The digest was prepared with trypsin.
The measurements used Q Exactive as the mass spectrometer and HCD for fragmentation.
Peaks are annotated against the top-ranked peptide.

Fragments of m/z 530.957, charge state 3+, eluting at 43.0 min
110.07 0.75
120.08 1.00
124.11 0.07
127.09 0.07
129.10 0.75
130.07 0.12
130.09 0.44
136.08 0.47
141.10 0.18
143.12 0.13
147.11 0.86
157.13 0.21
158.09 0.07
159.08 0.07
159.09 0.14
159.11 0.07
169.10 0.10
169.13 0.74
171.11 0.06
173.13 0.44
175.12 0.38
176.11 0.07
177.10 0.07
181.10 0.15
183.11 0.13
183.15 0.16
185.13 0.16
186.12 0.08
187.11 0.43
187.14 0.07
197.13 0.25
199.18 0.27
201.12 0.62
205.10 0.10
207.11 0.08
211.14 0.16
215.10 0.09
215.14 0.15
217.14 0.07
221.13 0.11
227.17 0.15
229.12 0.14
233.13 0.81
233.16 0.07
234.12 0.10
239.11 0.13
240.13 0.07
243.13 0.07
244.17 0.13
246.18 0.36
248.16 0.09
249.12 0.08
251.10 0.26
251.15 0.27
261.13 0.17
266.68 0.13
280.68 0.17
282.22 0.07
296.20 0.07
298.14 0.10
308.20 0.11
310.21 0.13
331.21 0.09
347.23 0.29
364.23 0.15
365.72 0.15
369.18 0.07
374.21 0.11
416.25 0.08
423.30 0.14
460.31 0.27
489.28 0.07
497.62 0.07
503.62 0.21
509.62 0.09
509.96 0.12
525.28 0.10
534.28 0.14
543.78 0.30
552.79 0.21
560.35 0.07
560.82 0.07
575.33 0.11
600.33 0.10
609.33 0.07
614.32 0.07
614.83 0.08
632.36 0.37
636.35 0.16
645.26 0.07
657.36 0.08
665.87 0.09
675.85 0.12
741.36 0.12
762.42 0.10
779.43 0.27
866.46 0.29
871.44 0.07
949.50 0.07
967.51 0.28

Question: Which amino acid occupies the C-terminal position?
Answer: K (lysine).

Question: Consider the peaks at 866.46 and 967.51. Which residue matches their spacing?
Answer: The interval measures 101.05 and matches threonine (T), residue mass 101.05.

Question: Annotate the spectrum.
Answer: 147.11 is y1 | 246.18 is y2 | 347.23 is y3 | 460.31 is y4 | 632.36 is y6 | 779.43 is y7 | 866.46 is y8 | 967.51 is y9 | 552.79 is y10 2+ | 609.33 is y11 2+ | 665.87 is y12 2+ | 261.13 is b2 | 374.21 is b3 | 129.10 is y1-H2O | 130.09 is y1-NH3 | 949.50 is y9-H2O | 543.78 is y10-H2O 2+ | 600.33 is y11-H2O 2+ | 657.36 is y12-NH3 2+ | 197.13 is b2-CH4SO | 310.21 is b3-CH4SO | 423.30 is b4-CH4SO | 560.35 is b5-CH4SO | 233.13 is a2 | 509.62 is precursor-CH4SO 3+ | 525.28 is precursor-NH3 3+ | 364.23 is internal ILH | 110.07 is immonium H | 120.08 is immonium F | 509.96 is precursor-CH4SO 3+ isotope

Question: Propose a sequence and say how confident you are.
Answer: M[Oxidation]IILHTSFGDITVK
Est. probability: 0.99

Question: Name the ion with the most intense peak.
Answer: The peak at m/z 120.08 is immonium F: the immonium ion of phenylalanine.

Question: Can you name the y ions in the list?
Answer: y1, y2, y3, y4, y6, y7, y8, y9, y10, y11 and y12.

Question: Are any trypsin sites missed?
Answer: None present.

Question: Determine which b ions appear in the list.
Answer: b2 and b3.